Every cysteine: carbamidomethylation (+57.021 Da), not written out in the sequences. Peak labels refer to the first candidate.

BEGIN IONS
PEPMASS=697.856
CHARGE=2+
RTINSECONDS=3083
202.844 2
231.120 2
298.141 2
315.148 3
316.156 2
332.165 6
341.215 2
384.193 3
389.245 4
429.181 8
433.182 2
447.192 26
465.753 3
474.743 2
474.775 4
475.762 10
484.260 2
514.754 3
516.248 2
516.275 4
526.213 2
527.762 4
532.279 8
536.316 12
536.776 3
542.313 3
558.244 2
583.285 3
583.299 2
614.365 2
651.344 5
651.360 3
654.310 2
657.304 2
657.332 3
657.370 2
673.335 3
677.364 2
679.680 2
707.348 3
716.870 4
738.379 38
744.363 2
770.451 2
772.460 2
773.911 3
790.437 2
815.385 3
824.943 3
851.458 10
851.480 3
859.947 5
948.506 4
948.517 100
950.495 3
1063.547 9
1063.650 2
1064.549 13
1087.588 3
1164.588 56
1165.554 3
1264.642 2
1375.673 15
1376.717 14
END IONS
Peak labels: 389.245 is y3 +LTR; 536.316 is y4 +F; 651.344 is y5 +D; 738.379 is y6 +S; 851.458 is y7 +I; 948.517 is y8 +P; 1063.547 is y9 +D; 532.279 is y9^2; 1164.588 is y10 +T; 231.120 is b2 +MV; 332.165 is b3 +T; 447.192 is b4 +D; 657.332 is b6 +PI; 744.363 is b7 +S; 465.753 is y8-H2O^2; 429.181 is b4-H2O
Candidate: MVTDPISDFLTR (99%)
Mods: none
Calculated monoisotopic mass: 1393.6912 Da
Bond coverage: 8 of 11
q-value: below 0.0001
Source protein: Small ribosomal subunit protein uS8 (rpsH, A0A3M7TBF7)
Location: 1-12
Protein's organism: Chryseobacterium nematophagum
Order taken from the database: M1-V2, L10-R12

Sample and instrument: The analysed material came from Chryseobacterium nematophagum. Sample details: material: culture supernatant (secreted proteins); genotype: wild type; time: overnight culture; extract: TCA precipitation. Digestion: trypsin. Measurements were performed with timsTOF HT as the instrument.